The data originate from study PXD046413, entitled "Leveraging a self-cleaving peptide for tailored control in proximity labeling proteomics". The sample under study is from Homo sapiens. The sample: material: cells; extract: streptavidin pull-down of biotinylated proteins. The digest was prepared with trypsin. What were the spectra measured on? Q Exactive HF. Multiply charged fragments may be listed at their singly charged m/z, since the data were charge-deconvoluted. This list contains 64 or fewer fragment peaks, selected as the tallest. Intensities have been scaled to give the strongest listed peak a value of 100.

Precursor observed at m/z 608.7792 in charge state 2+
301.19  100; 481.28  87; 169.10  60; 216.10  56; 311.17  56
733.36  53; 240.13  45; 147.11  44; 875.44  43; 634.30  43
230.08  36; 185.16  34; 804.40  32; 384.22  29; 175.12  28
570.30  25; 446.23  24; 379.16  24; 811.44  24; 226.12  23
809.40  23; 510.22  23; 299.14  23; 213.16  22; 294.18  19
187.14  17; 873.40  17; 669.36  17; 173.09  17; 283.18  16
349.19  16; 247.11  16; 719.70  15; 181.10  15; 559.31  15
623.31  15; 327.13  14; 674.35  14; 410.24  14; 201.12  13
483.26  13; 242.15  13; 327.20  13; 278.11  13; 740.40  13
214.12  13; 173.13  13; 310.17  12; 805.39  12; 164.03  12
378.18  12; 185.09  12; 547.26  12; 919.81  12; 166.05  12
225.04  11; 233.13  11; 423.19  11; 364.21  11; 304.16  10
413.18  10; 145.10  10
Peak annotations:
ion	m/z
y1 +K	147.11
y3 +M(ox)E	423.19
y4 +S	510.22
y5 +L	623.31
y7 +SY	873.40
b2 +SQ	216.10
y4-CH4SO	446.23
y5-CH4SO	559.31
y7-CH4SO	809.40
b3-NH3	327.13
b4-H2O	413.18
Sequences that fit:
#1 SQQSYLSM(ox)EK (very likely, 85%)
Modifications: oxidation on M8
Formula: C50H81N13O20S
Calculated monoisotopic mass: 1215.5442 Da
Precursor mass error: -0.3 ppm
Intensity explained: 17%
Cleavages seen: 6 of 9
Taxon: Homo sapiens
Neutral mass: 1215.544 Da
Termini: one end was not made by the enzyme